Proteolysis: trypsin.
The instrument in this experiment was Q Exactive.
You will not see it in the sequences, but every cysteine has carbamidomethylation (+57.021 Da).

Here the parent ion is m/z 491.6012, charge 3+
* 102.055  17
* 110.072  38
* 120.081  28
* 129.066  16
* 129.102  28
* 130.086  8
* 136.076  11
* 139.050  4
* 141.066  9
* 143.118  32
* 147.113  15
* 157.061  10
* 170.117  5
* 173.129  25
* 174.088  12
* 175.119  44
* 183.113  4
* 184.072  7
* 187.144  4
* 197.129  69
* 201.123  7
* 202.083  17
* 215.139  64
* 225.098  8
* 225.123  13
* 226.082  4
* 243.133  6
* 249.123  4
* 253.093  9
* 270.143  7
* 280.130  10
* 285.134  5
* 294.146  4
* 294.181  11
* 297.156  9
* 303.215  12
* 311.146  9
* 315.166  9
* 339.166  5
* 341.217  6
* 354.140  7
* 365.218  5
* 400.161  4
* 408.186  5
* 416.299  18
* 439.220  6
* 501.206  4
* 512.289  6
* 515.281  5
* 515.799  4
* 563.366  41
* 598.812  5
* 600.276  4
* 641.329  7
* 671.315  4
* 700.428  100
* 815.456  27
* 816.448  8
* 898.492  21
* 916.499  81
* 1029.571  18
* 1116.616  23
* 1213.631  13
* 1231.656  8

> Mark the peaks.
175.119 -> y1, 303.215 -> y2, 416.299 -> y3, 563.366 -> y4, 700.428 -> y5, 815.456 -> y6, 916.499 -> y7, 1029.571 -> y8, 1116.616 -> y9, 243.133 -> b2, 898.492 -> y7-H2O, 1213.631 -> y10-NH3, 225.123 -> b2-H2O, 339.166 -> b3-H2O, 641.329 -> b11-NH3++, 102.055 -> a1, 215.139 -> a2, 173.129 -> SL-CO internal, 174.088 -> NS-CO internal, 183.113 -> SL-H2O internal, 184.072 -> NS-H2O internal, 201.123 -> SL internal, 202.083 -> NS internal, 225.098 -> DH-CO internal, 253.093 -> DH internal, 285.134 -> HF internal, 297.156 -> LNS-H2O internal, 315.166 -> LNS internal, 354.140 -> TDH internal, 400.161 -> DHF internal, 501.206 -> TDHF internal, 110.072 -> imm(H), 120.081 -> imm(F)

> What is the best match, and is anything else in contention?
1. ELNSLTDHFIKR [0.99]